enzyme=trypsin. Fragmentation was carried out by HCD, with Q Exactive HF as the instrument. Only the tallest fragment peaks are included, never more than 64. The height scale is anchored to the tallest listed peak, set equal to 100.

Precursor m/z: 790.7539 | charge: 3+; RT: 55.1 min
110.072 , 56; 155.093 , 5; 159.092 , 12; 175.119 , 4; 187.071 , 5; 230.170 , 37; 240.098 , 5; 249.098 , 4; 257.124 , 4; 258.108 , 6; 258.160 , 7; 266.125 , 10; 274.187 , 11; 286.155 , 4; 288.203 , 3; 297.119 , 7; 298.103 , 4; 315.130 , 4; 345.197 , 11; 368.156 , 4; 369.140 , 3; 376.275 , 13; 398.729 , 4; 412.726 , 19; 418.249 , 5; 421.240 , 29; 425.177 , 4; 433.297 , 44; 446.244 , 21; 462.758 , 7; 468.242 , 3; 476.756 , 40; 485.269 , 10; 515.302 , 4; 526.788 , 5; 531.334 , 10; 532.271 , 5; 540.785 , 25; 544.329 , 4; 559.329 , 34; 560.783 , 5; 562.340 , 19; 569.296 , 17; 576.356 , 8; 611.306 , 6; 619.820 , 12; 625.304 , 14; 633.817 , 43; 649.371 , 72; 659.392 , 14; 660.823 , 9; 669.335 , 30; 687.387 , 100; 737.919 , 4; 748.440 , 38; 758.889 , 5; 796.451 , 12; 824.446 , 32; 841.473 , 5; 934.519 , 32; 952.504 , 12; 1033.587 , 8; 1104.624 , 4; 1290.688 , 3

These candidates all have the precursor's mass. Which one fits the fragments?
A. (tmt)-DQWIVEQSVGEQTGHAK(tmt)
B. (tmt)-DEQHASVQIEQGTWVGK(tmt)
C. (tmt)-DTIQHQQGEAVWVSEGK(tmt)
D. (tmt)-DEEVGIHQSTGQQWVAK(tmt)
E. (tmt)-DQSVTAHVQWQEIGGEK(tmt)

(tmt)-DTIQHQQGEAVWVSEGK(tmt), choice C.

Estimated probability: 0.99
Peak assignments:
687.387 b4
649.371 y4
110.072 imm. H
433.297 y2
633.817 b9^2
476.756 b6^2
748.440 y5
230.170 intact tag
559.329 b3
824.446 b5
934.519 y6
669.335 b10^2
540.785 b7^2
446.244 b2
412.726 b5^2
562.340 y3
569.296 b8^2
659.392 a4
625.304 b9-17^2
376.275 y1
952.504 b6
796.451 a5
159.092 imm. W
345.197 b1
531.334 a3
266.125 int(QH)
660.823 b10-17^2
1033.587 y7
258.160 int(VW-28)
297.119 int(QGE-18)
258.108 int(GEA)
532.271 b7-17^2
240.098 int(GEA-18)
187.071 int(GE)
418.249 a2
560.783 b8-17^2
1104.624 y8
286.155 int(VW)
544.329 y3-18
315.130 int(QGE)
257.124 int(QQ)
1290.688 y10
468.242 b6-17^2